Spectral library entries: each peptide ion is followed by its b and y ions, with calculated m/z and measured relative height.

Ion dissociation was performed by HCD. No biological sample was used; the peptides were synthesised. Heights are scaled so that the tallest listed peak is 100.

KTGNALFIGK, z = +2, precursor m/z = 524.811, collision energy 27
147.113 12 y(1)
204.134 49 y(2)
230.150 7 b(2)
317.218 16 y(3)
366.706 2 b(7)²⁺
401.214 1 b(4)
464.287 14 y(4)
472.251 3 b(5)
577.371 8 y(5)
585.336 10 b(6)
648.408 6 y(6)
732.404 25 b(7)
762.451 4 y(7)
819.472 50 y(8)
845.488 35 b(8)
902.509 23 b(9)
920.520 100 y(9)

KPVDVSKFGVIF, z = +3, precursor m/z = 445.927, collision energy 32
166.086 100 y(1)
226.155 7 b(2)
279.170 8 y(2)
325.223 9 b(3)
440.250 10 b(4)
451.261 7 b(8)²⁺
479.771 4 b(9)²⁺
539.319 14 b(5)
626.351 11 b(6)
754.446 11 b(7)
901.514 9 b(8)
958.536 4 b(9)
1057.604 4 b(10)

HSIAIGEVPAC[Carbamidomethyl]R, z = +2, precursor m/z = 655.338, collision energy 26
175.119 5 y(1)
225.098 77 b(2)
290.166 9 b(6)²⁺
338.182 30 b(3)
409.219 46 b(4)
503.239 44 y(4)
522.303 49 b(5)
579.325 7 b(6)
602.308 23 y(5)
708.367 14 b(7)
731.350 11 y(6)
788.372 100 y(7)
807.436 24 b(8)
901.456 48 y(8)
972.493 75 y(9)
1085.577 72 y(10)
1172.609 47 y(11)

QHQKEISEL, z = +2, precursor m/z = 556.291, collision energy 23
132.102 14 y(1)
261.145 21 y(2)
266.125 29 b(2)
348.177 51 y(3)
382.706 3 b(6)²⁺
394.183 9 b(3)
426.222 4 b(7)²⁺
461.261 10 y(4)
490.743 100 b(8)²⁺
492.261 33 y(8)²⁺
522.278 2 b(4)
590.303 7 y(5)
651.321 5 b(5)
718.398 27 y(6)
764.405 34 b(6)
846.457 54 y(7)
851.437 13 b(7)
980.480 5 b(8)
983.516 3 y(8)

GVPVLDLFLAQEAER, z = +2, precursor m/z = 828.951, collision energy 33
157.097 4 b(2)
175.119 15 y(1)
254.150 19 b(3)
304.162 8 y(2)
353.218 8 b(4)
375.199 13 y(3)
466.302 8 b(5)
482.248 2 y(8)²⁺
504.241 15 y(4)
581.329 2 b(6)
632.300 31 y(5)
652.846 1 y(11)²⁺
694.413 4 b(7)
703.337 78 y(6)
750.906 40 y(13)²⁺
800.441 1 y(14)²⁺
816.421 74 y(7)
841.482 2 b(8)
954.566 1 b(9)
963.489 100 y(8)
1076.573 49 y(9)
1191.600 90 y(10)
1304.684 86 y(11)
1403.753 15 y(12)
1500.806 14 y(13)